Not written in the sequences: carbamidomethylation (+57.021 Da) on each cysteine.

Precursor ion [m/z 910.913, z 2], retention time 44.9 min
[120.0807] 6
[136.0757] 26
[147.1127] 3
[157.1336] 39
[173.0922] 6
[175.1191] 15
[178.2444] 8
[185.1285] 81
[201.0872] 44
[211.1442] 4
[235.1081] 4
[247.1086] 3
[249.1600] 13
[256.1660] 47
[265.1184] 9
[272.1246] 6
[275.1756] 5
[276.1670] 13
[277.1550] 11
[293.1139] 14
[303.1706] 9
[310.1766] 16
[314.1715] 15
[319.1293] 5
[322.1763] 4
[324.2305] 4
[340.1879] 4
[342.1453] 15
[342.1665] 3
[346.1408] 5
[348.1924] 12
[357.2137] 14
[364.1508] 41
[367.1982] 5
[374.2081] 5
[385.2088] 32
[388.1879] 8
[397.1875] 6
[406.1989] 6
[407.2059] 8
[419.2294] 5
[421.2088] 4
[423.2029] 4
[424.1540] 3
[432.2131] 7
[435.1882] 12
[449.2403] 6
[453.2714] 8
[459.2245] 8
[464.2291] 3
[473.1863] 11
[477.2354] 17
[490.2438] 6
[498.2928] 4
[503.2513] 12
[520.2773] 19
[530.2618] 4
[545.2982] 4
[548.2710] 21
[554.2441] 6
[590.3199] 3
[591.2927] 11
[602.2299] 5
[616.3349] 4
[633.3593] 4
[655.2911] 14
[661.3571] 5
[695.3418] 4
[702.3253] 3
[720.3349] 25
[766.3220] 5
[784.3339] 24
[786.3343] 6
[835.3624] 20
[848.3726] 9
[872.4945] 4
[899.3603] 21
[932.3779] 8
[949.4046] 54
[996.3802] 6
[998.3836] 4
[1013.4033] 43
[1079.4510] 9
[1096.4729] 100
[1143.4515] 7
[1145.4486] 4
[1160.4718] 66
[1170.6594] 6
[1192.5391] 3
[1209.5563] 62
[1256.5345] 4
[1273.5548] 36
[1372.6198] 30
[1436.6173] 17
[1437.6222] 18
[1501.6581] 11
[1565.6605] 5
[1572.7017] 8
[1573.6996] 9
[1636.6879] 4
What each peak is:
  175.1191 y1
  276.1670 y2
  423.2029 y3
  554.2441 y4
  655.2911 y5
  784.3339 y6
  899.3603 y7
  1013.4033 y8
  1160.4718 y9
  1273.5548 y10
  1436.6173 y11
  1565.6605 y12
  1636.6879 y13
  185.1285 b2
  256.1660 b3
  385.2088 b4
  548.2710 b5
  661.3571 b6
  490.2438 y4-CH4SO
  591.2927 y5-CH4SO
  720.3349 y6-CH4SO
  766.3220 y6-H2O
  835.3624 y7-CH4SO
  949.4046 y8-CH4SO
  996.3802 y8-NH3
  1096.4729 y9-CH4SO
  1143.4515 y9-NH3
  1209.5563 y10-CH4SO
  1256.5345 y10-NH3
  1372.6198 y11-CH4SO
  1501.6581 y12-CH4SO
  1572.7017 y13-CH4SO
  367.1982 b4-H2O
  530.2618 b5-H2O
  157.1336 a2
  357.2137 a4
  520.2773 a5
  633.3593 a6
  314.1715 int. LAE
  346.1408 int. AEY-H2O
  364.1508 int. AEY
  388.1879 int. EYL-H2O
  406.1989 int. EYL
  477.2354 int. LAEY
  120.0807 Imm-F
  136.0757 Imm-Y
  1437.6222 y11 isotope
  1573.6996 y13-CH4SO isotope
Match: ALAEYLFNDETMM[+15.9949]TR (0.55) / ALAEYLFNDETM[+15.9949]MTR (0.40)
The doubt is over which residue is modified.
Protein match: Chaperone protein ClpB (clpB, A0A2G9IGD8); Protein's organism: Prevotella intermedia; Precursor neutral mass: 1819.811 Da

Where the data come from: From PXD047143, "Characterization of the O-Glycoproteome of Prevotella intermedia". Species of origin: Prevotella intermedia ATCC 25611 = DSM 20706. The sample: strain: ATCC 25611. Protease for the digest: trypsin. Instrument = Orbitrap Fusion Lumos; fragmentation = HCD.